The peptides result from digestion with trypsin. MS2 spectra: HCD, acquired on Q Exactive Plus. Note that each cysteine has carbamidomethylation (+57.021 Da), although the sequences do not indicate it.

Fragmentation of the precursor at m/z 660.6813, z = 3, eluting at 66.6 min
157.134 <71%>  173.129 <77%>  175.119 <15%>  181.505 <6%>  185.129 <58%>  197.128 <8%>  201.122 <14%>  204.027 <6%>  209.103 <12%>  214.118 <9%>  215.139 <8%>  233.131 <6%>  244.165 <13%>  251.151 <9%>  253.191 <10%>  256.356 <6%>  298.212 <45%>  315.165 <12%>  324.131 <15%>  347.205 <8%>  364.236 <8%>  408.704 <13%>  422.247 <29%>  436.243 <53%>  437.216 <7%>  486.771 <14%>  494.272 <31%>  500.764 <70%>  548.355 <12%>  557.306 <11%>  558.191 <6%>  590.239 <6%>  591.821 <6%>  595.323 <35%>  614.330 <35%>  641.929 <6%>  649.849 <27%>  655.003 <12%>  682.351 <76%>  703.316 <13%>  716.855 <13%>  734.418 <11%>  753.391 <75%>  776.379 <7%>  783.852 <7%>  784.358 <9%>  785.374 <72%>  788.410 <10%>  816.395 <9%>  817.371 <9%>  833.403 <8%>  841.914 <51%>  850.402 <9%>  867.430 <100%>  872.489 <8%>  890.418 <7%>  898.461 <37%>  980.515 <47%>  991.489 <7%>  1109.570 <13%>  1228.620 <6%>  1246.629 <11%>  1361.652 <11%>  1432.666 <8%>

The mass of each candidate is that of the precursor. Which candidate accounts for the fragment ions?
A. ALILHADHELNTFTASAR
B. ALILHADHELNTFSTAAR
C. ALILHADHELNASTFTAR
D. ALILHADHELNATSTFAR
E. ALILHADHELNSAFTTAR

Option C: ALILHADHELNASTFTAR. Totals of matched b and y ions: 20 for A, 20 for B, 25 for C, 23 for D and 22 for E.

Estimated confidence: secure, 99%
Peak assignments:
157.134 → a2+
175.119 → y1+
185.129 → b2+
209.103 → internal HA
251.151 → internal LH
298.212 → b3+
324.131 → internal HAD
347.205 → y3+
364.236 → internal ILH
436.243 → b8++
437.216 → internal LHAD
494.272 → y4+
500.764 → b9++
548.355 → b5+
557.306 → b10++
595.323 → y5+
614.330 → b11++
649.849 → b12++
655.003 → prec-NH3+++
682.351 → y6+
716.855 → y13++
734.418 → b7+
753.391 → y7+
776.379 → y14-H2O++
785.374 → y14++
833.403 → y15-NH3++
841.914 → y15++
850.402 → y8-NH3+
867.430 → y8+
898.461 → y16++
980.515 → y9+
1109.570 → y10+
1228.620 → y11-H2O+
1246.629 → y11+
1361.652 → y12+
1432.666 → y13+